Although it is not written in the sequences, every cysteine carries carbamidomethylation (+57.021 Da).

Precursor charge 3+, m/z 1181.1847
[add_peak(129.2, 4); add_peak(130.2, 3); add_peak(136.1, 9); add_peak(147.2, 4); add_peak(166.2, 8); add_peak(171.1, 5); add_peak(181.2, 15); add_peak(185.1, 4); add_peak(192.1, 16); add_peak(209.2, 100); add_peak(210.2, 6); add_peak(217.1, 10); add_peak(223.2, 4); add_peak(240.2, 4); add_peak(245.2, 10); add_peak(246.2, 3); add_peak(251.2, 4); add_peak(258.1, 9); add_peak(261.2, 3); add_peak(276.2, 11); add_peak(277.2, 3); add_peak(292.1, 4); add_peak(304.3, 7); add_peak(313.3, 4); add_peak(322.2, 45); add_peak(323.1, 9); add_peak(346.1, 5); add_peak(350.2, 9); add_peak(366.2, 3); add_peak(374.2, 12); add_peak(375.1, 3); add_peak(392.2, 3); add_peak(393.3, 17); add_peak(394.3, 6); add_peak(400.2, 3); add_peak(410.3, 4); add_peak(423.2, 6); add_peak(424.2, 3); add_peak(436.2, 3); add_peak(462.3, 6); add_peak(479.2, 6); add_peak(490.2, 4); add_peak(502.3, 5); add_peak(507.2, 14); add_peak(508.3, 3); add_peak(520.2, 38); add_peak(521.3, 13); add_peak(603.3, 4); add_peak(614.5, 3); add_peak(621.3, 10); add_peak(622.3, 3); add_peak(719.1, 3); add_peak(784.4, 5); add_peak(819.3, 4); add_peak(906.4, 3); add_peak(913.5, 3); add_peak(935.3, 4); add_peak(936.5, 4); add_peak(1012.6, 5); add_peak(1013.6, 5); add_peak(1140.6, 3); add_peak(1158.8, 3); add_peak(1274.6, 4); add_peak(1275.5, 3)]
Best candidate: AHIANPSGASTECFVTDNADGTYQVEYTPFEK plus a sodium ion in place of a proton (+21.982 Da), site not determined
Conf.: 0.90
From protein: Filamin-B (FLNB, O75369)
Species: Homo sapiens
Labelled peaks:
[add_peak(129.2, 4) (?); add_peak(130.2, 3) (?); add_peak(136.1, 9) (imm(Y)); add_peak(147.2, 4) (y1); add_peak(166.2, 8) (?); add_peak(171.1, 5) (?); add_peak(181.2, 15) (a2); add_peak(185.1, 4) (?); add_peak(192.1, 16) (b2-NH3); add_peak(209.2, 100) (b2); add_peak(210.2, 6) (?); add_peak(217.1, 10) (?); add_peak(223.2, 4) (?); add_peak(240.2, 4) (?); add_peak(245.2, 10) (b5-H2O²⁺); add_peak(246.2, 3) (?); add_peak(251.2, 4) (?); add_peak(258.1, 9) (y2-H2O); add_peak(261.2, 3) (?); add_peak(276.2, 11) (y2); add_peak(277.2, 3) (?); add_peak(292.1, 4) (?); add_peak(304.3, 7) (b3-H2O); add_peak(313.3, 4) (?); add_peak(322.2, 45) (b3); add_peak(323.1, 9) (?); add_peak(346.1, 5) (b7²⁺); add_peak(350.2, 9) (?); add_peak(366.2, 3) (?); add_peak(374.2, 12) (?); add_peak(375.1, 3) (?); add_peak(392.2, 3) (?); add_peak(393.3, 17) (b4); add_peak(394.3, 6) (b4 M+1); add_peak(400.2, 3) (?); add_peak(410.3, 4) (b9²⁺); add_peak(423.2, 6) (y3); add_peak(424.2, 3) (?); add_peak(436.2, 3) (?); add_peak(462.3, 6) (?); add_peak(479.2, 6) (?); add_peak(490.2, 4) (b5-NH3); add_peak(502.3, 5) (y4-H2O); add_peak(507.2, 14) (b5); add_peak(508.3, 3) (b5 M+1); add_peak(520.2, 38) (y4); add_peak(521.3, 13) (y4 M+1); add_peak(603.3, 4) (y5-H2O); add_peak(614.5, 3) (?); add_peak(621.3, 10) (y5); add_peak(622.3, 3) (y5 M+1); add_peak(719.1, 3) (?); add_peak(784.4, 5) (y6); add_peak(819.3, 4) (b9); add_peak(906.4, 3) (b10); add_peak(913.5, 3) (y7); add_peak(935.3, 4) (?); add_peak(936.5, 4) (?); add_peak(1012.6, 5) (y8); add_peak(1013.6, 5) (?); add_peak(1140.6, 3) (?); add_peak(1158.8, 3) (?); add_peak(1274.6, 4) (?); add_peak(1275.5, 3) (?)]

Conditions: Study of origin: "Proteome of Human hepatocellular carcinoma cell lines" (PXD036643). Species: Homo sapiens. Cells lysed in T-PER with sonication, FASP trypsin digestion, high-pH reversed-phase tip fractionation into six fractions; nanoLC C18 80-min gradient on Orbitrap Fusion Lumos, DDA with HCD and ion-trap MS2. Sample conditions: run type: fraction series; strain: HCCLM3; material: cultured cells; health: hepatocellular carcinoma; medium: DMEM with 10% fetal bovine serum; extract: whole-cell lysate tryptic peptides, high-pH reversed-phase fractionated; fraction: 3. Digestion: trypsin. Ion dissociation was performed by HCD. Fragment masses are of low resolution, good to about 0.5 m/z.